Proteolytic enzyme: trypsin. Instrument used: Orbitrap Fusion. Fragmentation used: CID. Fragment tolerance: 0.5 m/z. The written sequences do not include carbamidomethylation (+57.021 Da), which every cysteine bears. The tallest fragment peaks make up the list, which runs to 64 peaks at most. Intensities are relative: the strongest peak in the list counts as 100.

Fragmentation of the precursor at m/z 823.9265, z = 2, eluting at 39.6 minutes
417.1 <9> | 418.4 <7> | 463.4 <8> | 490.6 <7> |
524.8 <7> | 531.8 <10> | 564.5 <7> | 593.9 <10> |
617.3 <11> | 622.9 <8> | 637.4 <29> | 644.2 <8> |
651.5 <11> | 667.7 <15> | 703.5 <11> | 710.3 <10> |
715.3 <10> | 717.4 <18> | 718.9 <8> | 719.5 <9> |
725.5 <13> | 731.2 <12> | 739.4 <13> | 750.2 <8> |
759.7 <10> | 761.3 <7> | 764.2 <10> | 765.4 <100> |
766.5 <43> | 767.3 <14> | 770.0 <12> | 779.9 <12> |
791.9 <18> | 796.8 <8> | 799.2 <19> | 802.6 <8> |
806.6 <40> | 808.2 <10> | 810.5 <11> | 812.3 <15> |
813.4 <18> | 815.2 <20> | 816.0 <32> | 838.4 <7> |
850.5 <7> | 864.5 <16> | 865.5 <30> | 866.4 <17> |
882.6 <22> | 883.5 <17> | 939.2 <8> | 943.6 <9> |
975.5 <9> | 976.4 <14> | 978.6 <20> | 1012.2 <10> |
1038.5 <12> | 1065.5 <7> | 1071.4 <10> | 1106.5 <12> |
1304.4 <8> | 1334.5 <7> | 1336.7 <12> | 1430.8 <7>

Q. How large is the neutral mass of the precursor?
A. 1645.838 Da, i.e. (m/z − 1.00728) × 2.

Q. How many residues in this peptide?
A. A total of 16 residues.

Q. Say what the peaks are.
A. 417.1: y3 | 637.4: y5 | 765.4: y7 | 978.6: y9 | 1106.5: y10 | 1334.5: y12 | 703.5: y13²⁺ | 882.6: b9 | 651.5: b7-H2O | 865.5: b9-NH3 | 864.5: y8 or b9-H2O | 815.2: prec-H2O²⁺ | 766.5: y7 M+1 | 866.4: b9-NH3 M+1

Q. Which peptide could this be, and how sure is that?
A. AVAANNQNVGAGYIER
Confidence in the match: 0.99
Also possible: nothing close